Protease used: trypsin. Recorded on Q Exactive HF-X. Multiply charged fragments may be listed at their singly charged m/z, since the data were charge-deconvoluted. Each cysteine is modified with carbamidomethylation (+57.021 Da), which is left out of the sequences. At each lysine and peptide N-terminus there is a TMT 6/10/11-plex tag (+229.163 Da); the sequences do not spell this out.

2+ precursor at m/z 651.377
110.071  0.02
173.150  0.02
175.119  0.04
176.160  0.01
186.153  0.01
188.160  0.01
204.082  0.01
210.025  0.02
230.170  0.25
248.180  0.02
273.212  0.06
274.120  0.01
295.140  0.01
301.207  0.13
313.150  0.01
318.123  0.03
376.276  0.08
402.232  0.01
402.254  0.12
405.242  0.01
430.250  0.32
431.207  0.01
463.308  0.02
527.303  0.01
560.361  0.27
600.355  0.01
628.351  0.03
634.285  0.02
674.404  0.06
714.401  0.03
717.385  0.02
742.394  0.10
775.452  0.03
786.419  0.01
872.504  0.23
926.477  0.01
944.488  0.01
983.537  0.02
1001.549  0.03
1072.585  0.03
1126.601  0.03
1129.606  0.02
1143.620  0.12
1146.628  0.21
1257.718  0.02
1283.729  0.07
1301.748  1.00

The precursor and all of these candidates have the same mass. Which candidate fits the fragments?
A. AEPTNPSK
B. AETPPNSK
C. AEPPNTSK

A fits best. Matched b and y ions per candidate: 13 for A, 9 for B and 9 for C.

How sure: 99%
Fragment matches:
  376.276 y1 +K
  463.308 y2 +S
  560.361 y3 +P
  674.404 y4 +N
  775.452 y5 +T
  872.504 y6 +P
  1001.549 y7 +E
  301.207 b1 +A
  430.250 b2 +E
  527.303 b3 +P
  628.351 b4 +T
  742.394 b5 +N
  926.477 b7 +PS
  983.537 y7-H2O
  273.212 a1
  402.254 a2
  600.355 a4
  714.401 a5
  1301.748 precursor
  295.140 int(PTN-H2O)
  313.150 int(PTN)
  230.170 whole tag